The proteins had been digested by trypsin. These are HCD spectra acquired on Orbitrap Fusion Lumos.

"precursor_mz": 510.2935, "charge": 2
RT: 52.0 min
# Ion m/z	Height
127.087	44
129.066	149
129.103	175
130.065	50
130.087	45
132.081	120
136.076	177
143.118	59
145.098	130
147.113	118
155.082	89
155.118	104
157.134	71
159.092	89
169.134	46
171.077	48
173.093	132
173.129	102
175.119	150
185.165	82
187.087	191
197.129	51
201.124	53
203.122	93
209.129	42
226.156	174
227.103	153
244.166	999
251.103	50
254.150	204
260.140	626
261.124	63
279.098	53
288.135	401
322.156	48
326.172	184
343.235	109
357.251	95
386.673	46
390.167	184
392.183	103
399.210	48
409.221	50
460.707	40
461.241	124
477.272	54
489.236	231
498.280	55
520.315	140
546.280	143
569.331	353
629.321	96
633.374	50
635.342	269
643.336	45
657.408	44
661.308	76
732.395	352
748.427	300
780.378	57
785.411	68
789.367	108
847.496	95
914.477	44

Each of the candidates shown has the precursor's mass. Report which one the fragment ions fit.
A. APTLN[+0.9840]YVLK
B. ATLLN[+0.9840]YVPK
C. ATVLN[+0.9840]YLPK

C fits best.

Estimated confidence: high, 99%
Peak labels:
| m/z | ion |
|---|---|
| 129.103 | y1-H2O |
| 130.087 | y1-NH3 |
| 136.076 | immonium Y |
| 145.098 | a2 |
| 147.113 | y1 |
| 155.082 | b2-H2O |
| 173.093 | b2 |
| 226.156 | y2-H2O |
| 244.166 | y2 |
| 254.150 | b3-H2O |
| 357.251 | y3 |
| 392.183 | internal-LN[+0.9840]Y |
| 489.236 | internal-N[+0.9840]YLP |
| 520.315 | y4 |
| 635.342 | y5 |
| 748.427 | y6 |
| 847.496 | y7 |